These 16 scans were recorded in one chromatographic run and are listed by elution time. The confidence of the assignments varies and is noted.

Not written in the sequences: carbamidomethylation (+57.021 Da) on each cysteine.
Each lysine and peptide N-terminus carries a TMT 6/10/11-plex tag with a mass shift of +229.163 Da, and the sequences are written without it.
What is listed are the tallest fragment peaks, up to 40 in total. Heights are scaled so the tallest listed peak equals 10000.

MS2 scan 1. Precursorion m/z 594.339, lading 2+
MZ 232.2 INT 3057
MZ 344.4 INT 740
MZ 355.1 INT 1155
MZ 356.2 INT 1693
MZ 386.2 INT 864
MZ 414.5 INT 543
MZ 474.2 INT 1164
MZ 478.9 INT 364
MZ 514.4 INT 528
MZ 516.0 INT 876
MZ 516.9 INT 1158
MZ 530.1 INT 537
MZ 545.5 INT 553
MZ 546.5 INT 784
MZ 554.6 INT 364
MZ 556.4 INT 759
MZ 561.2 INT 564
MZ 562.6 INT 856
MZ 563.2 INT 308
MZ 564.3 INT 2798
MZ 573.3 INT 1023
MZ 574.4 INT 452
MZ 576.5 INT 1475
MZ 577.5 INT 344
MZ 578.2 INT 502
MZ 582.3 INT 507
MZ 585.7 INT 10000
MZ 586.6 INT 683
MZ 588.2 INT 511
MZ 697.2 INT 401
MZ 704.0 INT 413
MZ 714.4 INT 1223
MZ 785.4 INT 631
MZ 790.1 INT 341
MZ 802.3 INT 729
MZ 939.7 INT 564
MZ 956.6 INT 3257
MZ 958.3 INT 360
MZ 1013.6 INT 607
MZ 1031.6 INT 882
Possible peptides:
* RQAEIEGR 90%
Ions assigned: 232.2 y2; 474.2 y4; 802.3 y7; 386.2 b1; 514.4 b2; 714.4 b4; 956.6 b6; 1013.6 b7; 785.4 y7-NH3; 585.7 precursor-H2O++

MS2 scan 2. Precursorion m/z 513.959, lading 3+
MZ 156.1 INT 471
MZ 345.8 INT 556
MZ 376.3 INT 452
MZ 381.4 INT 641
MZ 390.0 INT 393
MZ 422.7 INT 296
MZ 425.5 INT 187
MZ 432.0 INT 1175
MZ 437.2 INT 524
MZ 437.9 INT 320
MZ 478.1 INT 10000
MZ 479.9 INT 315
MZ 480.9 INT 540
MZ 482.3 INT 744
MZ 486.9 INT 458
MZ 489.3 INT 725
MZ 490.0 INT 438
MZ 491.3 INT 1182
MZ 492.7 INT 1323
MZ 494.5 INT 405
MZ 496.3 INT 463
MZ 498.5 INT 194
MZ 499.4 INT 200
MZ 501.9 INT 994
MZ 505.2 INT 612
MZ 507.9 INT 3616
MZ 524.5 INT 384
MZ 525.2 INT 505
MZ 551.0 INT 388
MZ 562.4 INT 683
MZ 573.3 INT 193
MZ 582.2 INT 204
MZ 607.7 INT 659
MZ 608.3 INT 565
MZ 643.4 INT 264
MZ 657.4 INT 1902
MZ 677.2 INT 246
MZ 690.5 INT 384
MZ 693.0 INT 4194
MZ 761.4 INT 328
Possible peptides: unidentified

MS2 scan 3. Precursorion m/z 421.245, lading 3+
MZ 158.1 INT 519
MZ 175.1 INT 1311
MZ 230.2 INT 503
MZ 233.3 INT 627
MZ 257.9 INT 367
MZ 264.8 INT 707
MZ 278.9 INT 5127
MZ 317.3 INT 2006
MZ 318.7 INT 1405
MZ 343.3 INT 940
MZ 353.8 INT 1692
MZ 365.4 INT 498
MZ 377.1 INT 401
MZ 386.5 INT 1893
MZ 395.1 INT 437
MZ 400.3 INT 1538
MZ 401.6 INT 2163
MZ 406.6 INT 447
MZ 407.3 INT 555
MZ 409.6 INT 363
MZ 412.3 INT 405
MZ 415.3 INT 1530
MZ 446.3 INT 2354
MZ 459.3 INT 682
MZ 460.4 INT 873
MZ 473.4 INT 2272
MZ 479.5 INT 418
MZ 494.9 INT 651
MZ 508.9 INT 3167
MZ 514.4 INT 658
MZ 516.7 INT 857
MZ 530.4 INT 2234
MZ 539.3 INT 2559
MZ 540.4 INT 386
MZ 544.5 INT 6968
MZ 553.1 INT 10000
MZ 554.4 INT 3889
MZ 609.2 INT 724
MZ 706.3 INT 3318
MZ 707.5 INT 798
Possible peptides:
* LGRPYEAAR 99%
Ions assigned: 175.1 y1; 317.3 y3; 446.3 y4; 609.2 y5; 706.3 y6; 353.8 y6++; 460.4 y8++; 343.3 b1; 400.3 b2; 278.9 b3++; 473.4 b6++; 508.9 b7++; 544.5 b8++; 158.1 y1-NH3; 539.3 b3-NH3; 415.3 precursor-H2O+++; 540.4 b3-NH3 13C; 707.5 y6 13C

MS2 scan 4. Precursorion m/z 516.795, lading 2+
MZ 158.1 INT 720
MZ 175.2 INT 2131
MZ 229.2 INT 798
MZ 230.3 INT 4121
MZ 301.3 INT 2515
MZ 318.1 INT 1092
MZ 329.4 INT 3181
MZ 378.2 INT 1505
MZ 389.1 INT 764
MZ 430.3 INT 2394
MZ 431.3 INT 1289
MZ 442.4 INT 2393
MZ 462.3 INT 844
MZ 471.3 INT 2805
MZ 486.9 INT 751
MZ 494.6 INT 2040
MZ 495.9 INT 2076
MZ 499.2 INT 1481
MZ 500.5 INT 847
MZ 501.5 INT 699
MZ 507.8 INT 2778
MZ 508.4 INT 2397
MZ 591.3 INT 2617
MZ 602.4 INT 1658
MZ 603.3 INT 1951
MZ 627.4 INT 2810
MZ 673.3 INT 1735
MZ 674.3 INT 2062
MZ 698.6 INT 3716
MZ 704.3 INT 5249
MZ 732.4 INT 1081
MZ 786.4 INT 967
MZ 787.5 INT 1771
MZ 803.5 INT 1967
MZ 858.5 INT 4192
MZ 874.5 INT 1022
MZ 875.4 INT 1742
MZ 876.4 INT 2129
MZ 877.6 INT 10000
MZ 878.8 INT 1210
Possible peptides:
* VIGQACR 95%
Ions assigned: 175.2 y1; 591.3 y5; 704.3 y6; 329.4 b1; 442.4 b2; 627.4 b4; 698.6 b5; 858.5 b6; 158.1 y1-NH3; 318.1 y2-NH3; 389.1 y3-NH3; 301.3 a1; 471.3 a3; 507.8 precursor-H2O++

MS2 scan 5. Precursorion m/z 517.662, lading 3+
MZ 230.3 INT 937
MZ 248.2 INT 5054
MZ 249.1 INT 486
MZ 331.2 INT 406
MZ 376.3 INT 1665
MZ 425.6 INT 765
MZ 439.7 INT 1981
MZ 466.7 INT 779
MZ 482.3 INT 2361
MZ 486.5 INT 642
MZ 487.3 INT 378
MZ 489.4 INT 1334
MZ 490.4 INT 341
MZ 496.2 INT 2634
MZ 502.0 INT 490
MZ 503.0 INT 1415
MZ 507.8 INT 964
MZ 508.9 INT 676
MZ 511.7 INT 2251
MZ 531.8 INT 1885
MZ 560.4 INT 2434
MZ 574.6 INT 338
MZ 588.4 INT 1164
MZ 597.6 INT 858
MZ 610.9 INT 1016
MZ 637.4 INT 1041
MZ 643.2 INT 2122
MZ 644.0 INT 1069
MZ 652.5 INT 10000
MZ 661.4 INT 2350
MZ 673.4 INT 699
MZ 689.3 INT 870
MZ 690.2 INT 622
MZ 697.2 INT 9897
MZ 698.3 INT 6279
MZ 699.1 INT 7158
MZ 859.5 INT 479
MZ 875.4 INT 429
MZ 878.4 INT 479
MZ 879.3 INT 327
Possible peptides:
* ETSRLFVLK 35%
* other 65%
Ions assigned: 376.3 y1; 489.4 y2; 503.0 y6++; 482.3 b6++; 531.8 b7++; 331.2 a1; 588.4 y3 or b8++; 511.7 precursor-H2O+++; 490.4 y2 13C

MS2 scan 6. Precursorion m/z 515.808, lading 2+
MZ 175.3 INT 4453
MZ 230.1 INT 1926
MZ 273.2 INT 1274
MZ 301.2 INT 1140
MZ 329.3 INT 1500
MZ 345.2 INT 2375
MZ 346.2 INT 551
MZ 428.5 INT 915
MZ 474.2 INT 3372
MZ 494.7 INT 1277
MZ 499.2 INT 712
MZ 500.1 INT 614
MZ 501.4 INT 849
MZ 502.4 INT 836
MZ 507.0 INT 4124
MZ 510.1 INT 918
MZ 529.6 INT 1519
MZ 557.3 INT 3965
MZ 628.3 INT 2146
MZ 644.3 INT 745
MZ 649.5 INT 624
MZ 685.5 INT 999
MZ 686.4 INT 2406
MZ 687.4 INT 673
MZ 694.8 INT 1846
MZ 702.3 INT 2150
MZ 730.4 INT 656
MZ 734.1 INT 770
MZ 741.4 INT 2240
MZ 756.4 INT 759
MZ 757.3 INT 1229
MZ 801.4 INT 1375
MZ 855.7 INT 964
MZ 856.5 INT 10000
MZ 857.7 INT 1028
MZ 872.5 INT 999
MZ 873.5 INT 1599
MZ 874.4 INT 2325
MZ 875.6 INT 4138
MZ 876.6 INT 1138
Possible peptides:
* VVEAIDR 90%
Ions assigned: 175.3 y1; 474.2 y4; 702.3 y6; 329.3 b1; 557.3 b3; 628.3 b4; 741.4 b5; 856.5 b6; 273.2 y2-NH3; 301.2 a1; 507.0 precursor-H2O++; 857.7 b6 13C

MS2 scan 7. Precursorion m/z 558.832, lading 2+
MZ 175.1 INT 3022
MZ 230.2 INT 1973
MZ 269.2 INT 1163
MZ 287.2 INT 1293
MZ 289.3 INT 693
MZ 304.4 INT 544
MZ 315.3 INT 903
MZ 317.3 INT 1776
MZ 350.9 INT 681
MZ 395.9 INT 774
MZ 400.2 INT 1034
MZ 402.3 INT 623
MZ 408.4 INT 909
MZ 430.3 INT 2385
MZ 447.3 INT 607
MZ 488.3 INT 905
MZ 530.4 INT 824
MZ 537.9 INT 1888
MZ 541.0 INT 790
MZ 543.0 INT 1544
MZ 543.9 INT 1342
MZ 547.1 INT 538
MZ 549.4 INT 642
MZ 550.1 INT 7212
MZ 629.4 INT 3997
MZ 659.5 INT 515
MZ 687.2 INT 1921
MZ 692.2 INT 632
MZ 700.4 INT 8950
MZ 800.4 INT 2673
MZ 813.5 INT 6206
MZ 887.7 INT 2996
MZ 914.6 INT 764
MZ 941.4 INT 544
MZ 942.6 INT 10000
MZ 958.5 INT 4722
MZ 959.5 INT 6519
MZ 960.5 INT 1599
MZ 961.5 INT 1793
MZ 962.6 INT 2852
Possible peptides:
* SLQAAIER 90%
Ions assigned: 175.1 y1; 488.3 y4; 800.4 y7; 317.3 b1; 430.3 b2; 629.4 b4; 700.4 b5; 813.5 b6; 942.6 b7; 287.2 y2-NH3; 400.2 y3-NH3; 289.3 a1; 402.3 a2; 530.4 a3; 914.6 a7; 550.1 precursor-H2O++

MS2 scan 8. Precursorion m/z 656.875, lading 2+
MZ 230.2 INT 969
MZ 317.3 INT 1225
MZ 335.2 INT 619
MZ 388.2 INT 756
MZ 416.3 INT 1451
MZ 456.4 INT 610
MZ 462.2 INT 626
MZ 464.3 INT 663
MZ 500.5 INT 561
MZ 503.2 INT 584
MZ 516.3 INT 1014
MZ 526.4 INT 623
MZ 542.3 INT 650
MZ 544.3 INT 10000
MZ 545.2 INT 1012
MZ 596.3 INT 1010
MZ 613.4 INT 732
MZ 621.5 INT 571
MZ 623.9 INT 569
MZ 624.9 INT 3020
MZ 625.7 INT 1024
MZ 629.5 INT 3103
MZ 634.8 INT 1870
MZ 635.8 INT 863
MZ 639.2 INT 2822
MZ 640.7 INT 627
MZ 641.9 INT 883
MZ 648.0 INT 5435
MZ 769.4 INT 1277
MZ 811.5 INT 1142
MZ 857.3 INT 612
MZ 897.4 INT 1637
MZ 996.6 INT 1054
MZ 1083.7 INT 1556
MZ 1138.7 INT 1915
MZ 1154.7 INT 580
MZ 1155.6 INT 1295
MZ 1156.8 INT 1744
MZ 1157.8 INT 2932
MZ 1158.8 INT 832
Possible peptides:
* SVQLPGPTER 80%
* other 20%
Ions assigned: 769.4 y7; 897.4 y8; 996.6 y9; 317.3 b1; 416.3 b2; 544.3 b3; 811.5 b6; 1138.7 b9; 542.3 y5-NH3; 526.4 b3-H2O; 516.3 a3; 629.5 a4; 639.2 y6-NH3 or b4-H2O; 648.0 precursor-H2O++; 545.2 b3 13C

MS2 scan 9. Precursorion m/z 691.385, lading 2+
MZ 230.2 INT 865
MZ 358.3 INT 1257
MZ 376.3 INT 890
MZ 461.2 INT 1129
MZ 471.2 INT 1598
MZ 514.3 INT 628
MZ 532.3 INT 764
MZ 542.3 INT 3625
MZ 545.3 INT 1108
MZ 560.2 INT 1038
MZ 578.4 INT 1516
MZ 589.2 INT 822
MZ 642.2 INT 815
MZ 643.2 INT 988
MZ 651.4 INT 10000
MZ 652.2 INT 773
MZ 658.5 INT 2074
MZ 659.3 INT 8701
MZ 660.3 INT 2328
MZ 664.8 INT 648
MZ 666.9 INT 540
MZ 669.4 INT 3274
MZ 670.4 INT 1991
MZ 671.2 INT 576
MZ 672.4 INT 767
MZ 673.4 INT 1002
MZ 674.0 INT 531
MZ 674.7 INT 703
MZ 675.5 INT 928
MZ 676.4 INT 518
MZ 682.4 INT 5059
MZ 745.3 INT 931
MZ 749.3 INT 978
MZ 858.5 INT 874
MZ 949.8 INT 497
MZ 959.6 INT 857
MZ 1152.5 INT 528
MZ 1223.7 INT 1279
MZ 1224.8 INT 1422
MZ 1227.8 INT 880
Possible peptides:
* STNGVGLTTFR 70%
* other 30%
Ions assigned: 532.3 b3; 589.2 b4; 745.3 b6; 858.5 b7; 959.6 b8; 514.3 b3-H2O; 682.4 precursor-H2O++

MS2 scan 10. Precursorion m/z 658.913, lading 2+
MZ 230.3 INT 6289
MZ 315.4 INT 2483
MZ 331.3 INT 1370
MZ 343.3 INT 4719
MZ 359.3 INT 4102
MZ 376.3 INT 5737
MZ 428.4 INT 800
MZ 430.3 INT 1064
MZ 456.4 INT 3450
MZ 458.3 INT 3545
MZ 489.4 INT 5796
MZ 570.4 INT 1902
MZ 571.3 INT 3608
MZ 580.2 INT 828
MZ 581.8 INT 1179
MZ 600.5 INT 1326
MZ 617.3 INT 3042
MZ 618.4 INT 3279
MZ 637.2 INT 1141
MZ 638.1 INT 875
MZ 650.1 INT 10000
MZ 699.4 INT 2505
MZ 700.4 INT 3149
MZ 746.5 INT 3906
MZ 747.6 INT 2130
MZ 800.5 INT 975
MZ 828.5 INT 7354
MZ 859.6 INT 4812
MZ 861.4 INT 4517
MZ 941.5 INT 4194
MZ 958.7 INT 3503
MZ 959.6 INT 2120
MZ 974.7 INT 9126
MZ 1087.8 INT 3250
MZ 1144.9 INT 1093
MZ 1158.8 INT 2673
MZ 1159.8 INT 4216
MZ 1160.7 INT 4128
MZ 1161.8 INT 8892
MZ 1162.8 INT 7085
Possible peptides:
* DLLEQIK 80%
* other 20%
Ions assigned: 376.3 y1; 489.4 y2; 617.3 y3; 746.5 y4; 859.6 y5; 458.3 b2; 571.3 b3; 700.4 b4; 828.5 b5; 941.5 b6; 600.5 y3-NH3; 430.3 a2; 800.5 a5; 650.1 precursor-H2O++; 747.6 y4 13C

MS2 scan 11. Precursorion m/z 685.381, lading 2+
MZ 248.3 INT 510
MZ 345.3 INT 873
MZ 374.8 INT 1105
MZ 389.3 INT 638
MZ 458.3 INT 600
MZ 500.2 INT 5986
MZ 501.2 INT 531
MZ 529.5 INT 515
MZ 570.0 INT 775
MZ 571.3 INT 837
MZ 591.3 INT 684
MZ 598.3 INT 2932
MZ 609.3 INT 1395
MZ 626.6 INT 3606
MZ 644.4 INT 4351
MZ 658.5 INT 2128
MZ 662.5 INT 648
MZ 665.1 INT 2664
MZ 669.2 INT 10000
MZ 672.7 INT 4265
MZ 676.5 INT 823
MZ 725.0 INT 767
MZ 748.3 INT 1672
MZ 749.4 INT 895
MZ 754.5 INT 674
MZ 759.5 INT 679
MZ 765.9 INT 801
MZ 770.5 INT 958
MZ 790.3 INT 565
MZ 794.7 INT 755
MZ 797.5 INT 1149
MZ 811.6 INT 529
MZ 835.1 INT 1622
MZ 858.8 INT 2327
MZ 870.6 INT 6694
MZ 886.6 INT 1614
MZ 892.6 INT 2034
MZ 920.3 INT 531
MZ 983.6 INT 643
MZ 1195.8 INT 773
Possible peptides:
* DILSPDLPDR 85%
* other 15%
Ions assigned: 500.2 y4; 345.3 b1; 458.3 b2; 571.3 b3; 658.5 b4; 870.6 b6; 983.6 b7; 1195.8 b9; 598.3 y5-NH3; 676.5 precursor-H2O++; 501.2 y4 13C

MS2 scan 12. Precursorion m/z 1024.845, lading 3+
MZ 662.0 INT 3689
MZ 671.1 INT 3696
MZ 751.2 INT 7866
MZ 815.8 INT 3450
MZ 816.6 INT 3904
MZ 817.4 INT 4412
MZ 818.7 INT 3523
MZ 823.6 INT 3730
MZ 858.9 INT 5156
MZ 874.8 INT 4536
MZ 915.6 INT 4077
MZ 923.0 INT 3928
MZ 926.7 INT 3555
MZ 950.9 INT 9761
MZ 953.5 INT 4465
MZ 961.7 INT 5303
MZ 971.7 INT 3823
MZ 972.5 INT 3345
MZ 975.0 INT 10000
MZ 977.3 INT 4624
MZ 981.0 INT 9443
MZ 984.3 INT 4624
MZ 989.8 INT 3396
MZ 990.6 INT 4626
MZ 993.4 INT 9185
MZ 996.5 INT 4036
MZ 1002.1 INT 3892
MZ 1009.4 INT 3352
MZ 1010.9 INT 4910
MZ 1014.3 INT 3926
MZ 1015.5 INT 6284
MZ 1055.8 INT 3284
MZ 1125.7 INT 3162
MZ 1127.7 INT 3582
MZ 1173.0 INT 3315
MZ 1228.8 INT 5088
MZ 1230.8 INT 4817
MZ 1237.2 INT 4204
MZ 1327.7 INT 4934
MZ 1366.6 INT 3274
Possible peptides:
* NPSTGEHAPYGEYLVNAQGEDVVAGIR 90%
Ions assigned: 915.6 y9; 1228.8 y12; 1327.7 y13; 977.3 y18++; 671.1 b11++; 817.4 b13++; 923.0 b15++; 1015.5 b17++; 1173.0 b20++

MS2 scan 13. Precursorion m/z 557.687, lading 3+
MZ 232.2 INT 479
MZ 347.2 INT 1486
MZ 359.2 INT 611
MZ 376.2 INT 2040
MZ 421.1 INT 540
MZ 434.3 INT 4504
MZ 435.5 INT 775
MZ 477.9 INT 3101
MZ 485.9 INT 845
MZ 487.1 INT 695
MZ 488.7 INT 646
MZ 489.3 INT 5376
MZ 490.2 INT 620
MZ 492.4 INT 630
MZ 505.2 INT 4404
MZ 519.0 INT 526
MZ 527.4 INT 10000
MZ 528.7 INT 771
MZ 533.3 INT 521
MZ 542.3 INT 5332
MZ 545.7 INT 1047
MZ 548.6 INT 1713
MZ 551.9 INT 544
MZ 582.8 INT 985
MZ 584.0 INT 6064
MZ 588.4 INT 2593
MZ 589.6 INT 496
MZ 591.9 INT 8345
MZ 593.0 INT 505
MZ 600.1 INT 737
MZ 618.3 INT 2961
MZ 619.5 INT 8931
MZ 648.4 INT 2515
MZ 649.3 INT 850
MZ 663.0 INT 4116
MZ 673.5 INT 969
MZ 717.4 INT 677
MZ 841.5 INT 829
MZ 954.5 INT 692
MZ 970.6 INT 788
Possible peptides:
* LVDELNGLVIK 90%
Ions assigned: 376.2 y1; 489.3 y2; 588.4 y3; 970.6 b7; 485.9 b7++; 542.3 b8++; 591.9 b9++; 648.4 b10++; 359.2 y1-NH3; 533.3 b8-H2O++; 582.8 b9-H2O++; 551.9 precursor-H2O+++; 490.2 y2 13C; 589.6 y3 13C

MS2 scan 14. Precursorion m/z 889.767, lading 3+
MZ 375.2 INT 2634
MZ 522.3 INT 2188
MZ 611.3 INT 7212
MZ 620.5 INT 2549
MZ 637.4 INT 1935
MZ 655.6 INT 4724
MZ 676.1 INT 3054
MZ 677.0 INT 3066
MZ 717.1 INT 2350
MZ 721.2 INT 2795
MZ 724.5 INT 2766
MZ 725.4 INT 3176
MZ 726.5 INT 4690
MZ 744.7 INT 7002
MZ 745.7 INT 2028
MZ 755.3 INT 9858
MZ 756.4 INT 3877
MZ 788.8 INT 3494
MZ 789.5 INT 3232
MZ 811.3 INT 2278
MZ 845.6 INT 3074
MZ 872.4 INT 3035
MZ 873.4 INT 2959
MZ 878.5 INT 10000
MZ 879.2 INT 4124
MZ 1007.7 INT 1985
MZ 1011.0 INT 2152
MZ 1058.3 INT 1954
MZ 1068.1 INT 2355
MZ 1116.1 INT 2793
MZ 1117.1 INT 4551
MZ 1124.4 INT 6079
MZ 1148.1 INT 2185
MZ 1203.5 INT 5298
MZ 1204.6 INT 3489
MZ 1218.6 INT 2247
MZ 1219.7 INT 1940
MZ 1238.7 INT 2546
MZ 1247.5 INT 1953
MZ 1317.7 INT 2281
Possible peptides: no reliable match

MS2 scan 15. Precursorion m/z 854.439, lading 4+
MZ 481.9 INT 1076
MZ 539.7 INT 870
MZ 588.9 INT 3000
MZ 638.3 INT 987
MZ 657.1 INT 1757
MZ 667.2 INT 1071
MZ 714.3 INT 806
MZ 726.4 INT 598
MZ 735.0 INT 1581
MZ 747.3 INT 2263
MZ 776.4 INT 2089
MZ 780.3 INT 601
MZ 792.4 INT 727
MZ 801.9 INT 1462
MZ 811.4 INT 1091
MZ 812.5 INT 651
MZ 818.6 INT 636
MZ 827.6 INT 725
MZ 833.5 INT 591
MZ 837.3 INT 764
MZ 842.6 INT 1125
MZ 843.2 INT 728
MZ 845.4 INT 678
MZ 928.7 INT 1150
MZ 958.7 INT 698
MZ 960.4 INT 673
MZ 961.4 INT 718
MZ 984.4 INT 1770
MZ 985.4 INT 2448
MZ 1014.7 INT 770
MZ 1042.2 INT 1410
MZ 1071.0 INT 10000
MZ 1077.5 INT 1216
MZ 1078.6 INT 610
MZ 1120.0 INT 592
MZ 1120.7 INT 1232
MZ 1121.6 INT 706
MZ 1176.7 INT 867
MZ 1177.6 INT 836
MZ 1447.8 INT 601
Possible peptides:
* TCWVWDVVGDPECISILQGHTQDIK 90%
Ions assigned: 833.5 y5; 735.0 y11++; 984.4 y15++; 657.1 y15+++; 1042.2 y16++; 1071.0 y17++; 1120.0 y18++; 747.3 y18+++; 780.3 y19+++; 818.6 y20+++; 776.4 b4; 481.9 b5++; 1077.5 b6; 1176.7 b7; 588.9 b7++; 1447.8 b10; 837.3 b12++; 714.3 y17+++ or y4-H2O; 1078.6 b6 13C

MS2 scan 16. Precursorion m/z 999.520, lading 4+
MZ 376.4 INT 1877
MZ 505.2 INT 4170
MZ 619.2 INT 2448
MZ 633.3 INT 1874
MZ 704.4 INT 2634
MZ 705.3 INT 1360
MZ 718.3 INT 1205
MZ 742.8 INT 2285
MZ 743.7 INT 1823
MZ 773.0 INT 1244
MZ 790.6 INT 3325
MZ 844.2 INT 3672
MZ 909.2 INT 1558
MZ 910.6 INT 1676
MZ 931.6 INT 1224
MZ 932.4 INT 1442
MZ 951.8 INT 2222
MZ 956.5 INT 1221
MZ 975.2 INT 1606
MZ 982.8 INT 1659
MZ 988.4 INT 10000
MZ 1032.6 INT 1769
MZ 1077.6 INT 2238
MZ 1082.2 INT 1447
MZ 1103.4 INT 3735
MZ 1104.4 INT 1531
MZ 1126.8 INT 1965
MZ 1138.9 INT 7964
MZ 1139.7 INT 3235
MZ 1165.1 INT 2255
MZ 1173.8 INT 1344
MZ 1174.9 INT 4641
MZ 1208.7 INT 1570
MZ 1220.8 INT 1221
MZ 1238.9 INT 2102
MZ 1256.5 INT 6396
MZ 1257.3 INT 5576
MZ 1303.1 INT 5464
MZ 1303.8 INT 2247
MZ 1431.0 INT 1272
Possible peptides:
* VEVLVDRPVGPGEELCLNYAAPGEALDNVALMAQR 60%
* other 40%
Ions assigned: 505.2 y4; 742.8 y14++; 1303.1 y24++; 619.2 b9++; 1103.4 b18++; 1220.8 b20++; 1256.5 b21++; 1208.7 a9

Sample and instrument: Organism(s): Paratrimastix pyriformis. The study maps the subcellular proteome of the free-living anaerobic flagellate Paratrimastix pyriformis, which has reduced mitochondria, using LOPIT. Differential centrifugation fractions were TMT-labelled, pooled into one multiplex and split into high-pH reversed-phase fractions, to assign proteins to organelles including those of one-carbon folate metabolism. Peptides were produced with trypsin as the protease. Instrument used: Orbitrap Fusion. Fragmentation used: CID. Fragments were measured at unit resolution, so match them within 0.5 m/z.